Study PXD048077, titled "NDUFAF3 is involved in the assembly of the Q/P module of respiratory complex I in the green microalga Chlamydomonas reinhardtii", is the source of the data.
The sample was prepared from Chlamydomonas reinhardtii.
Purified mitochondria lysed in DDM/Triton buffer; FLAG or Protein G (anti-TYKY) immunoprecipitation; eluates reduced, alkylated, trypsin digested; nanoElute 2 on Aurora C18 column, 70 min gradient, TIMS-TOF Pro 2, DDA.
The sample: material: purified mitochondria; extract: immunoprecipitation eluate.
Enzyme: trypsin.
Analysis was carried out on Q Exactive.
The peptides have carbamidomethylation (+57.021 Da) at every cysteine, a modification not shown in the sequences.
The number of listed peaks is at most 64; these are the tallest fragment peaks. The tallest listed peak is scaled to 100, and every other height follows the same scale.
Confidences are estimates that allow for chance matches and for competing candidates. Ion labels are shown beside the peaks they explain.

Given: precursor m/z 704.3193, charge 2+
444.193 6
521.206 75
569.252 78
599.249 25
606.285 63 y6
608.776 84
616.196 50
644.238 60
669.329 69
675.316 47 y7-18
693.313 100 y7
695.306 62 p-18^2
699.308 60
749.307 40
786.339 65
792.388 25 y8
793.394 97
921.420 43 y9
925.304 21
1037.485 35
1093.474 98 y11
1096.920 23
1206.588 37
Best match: SNIGDEVSSESAGR (confidence 90%)
Mods: none
Calculated mass: 1406.6274 Da
Error: -2.4 ppm
Share of listed intensity explained: 35%
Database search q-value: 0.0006
From protein: P-type ATPase A domain-containing protein (CHLRE_17g744447v5, A0A2K3CRZ5)
Position in protein: 276-289
Taxon: Chlamydomonas reinhardtii
Precursor neutral mass: 1406.624 Da
Residues whose order the peaks leave open: S1-I3, G4-D5, S9-R14